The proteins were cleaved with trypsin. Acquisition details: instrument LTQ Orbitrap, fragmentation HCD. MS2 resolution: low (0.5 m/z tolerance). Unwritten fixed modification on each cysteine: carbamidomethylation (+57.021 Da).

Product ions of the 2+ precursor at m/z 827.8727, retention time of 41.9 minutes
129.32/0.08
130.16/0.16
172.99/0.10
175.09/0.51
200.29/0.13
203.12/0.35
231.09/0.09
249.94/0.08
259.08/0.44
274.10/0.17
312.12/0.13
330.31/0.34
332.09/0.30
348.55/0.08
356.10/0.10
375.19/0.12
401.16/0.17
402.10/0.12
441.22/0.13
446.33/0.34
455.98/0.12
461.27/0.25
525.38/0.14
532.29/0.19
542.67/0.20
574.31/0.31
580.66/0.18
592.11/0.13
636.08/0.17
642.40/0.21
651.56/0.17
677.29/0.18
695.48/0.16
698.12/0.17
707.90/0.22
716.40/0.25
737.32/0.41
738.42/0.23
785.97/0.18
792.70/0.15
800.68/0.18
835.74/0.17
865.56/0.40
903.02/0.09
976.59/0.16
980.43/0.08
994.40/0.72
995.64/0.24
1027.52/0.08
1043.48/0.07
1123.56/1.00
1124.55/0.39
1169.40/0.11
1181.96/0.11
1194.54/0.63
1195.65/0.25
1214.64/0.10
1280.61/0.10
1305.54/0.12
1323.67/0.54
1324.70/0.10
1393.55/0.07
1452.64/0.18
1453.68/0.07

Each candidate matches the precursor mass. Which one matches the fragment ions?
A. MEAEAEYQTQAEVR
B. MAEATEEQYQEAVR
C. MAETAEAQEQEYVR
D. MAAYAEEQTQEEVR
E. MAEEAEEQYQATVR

Answer: E

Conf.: 99%
Assigned peaks: 175.09 is y1 or a2, 203.12 is b2, 274.10 is y2, 332.09 is b3, 375.19 is y3, 446.33 is y4, 461.27 is b4, 532.29 is b5, 574.31 is y5, 737.32 is y6, 738.42 is y6 13C, 865.56 is y7, 976.59 is y8-H2O, 994.40 is y8, 1123.56 is y9, 1124.55 is y9 13C, 1194.54 is y10, 1195.65 is y10 13C, 1280.61 is b11, 1305.54 is y11-H2O, 1323.67 is y11, 1324.70 is y11 13C, 1452.64 is y12, 1453.68 is y12 13C